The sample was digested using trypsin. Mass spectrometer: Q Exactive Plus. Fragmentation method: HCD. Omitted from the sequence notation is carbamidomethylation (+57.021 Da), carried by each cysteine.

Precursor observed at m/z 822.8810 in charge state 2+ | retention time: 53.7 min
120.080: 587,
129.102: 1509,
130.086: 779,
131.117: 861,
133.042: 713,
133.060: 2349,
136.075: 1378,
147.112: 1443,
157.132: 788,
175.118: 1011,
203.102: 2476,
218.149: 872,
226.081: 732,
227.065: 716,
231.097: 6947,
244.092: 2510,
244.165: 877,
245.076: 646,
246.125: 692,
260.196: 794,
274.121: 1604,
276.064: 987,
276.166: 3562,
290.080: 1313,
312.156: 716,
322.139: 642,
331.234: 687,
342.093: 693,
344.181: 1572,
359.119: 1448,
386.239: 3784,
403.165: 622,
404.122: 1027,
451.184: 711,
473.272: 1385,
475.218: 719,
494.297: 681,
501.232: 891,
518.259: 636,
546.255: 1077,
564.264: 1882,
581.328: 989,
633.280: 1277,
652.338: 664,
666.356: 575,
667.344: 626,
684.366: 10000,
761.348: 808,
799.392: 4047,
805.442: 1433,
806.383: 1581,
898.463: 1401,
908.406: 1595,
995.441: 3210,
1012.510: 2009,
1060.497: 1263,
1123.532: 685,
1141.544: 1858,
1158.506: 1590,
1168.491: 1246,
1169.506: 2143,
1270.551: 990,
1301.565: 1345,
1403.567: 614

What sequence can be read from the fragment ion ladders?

With m/z 822.8810 and charge 2+, the precursor has a neutral mass of 1643.747 Da.

Beginning at water plus a proton (19.018), read the y ions from the C-terminus:
y1 147.112: +128.094 = K
y2 218.149: +71.037 = A
y4 386.239: +168.090 = possibly A + P (order not shown)
y5 473.272: +87.033 = S
y7 684.366: +211.094 = possibly N + P (order not shown)
y8 799.392: +115.026 = D
y9 898.463: +99.071 = V
y10 1012.510: +114.047 = N
y11 1141.544: +129.034 = E
y12 1301.565: +160.021 = C(+57.02)
MH+ exceeds the last y ion by 343.19, corresponding to a gap that this step does not resolve

The b series is read from the N-terminus and starts from a proton (1.007):
b2 231.097: +230.090 = possibly E + T, or M + V (order not shown)
b3 344.181: +113.084 = L/I

What the steps support is [230.090]LCENVD[211.094]S[168.090]AK; they leave the rest open. L = Leu or Ile.

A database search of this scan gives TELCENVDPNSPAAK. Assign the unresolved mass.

- TE: calculated 230.090, observed 230.090
- PN: calculated 211.096, observed 211.094
- PA: calculated 168.090, observed 168.090
The whole peptide comes to 1643.746 Da, against 1643.747 measured.

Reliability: confident
Identified fragments: 129.102 (y1-18), 130.086 (y1-17), 133.042 (C(cam) immonium), 147.112 (y1), 203.102 (a2), 218.149 (y2), 226.081 (internal EN-18), 231.097 (b2), 244.092 (internal EN), 246.125 (internal LC-28), 274.121 (internal LC), 290.080 (internal CE), 312.156 (internal VDP), 344.181 (b3), 386.239 (y4), 403.165 (internal ELC), 404.122 (internal CEN), 473.272 (y5), 666.356 (y7-18), 667.344 (y7-17), 684.366 (y7), 799.392 (y8), 898.463 (y9), 1012.510 (y10), 1123.532 (y11-18), 1141.544 (y11), 1301.565 (y12)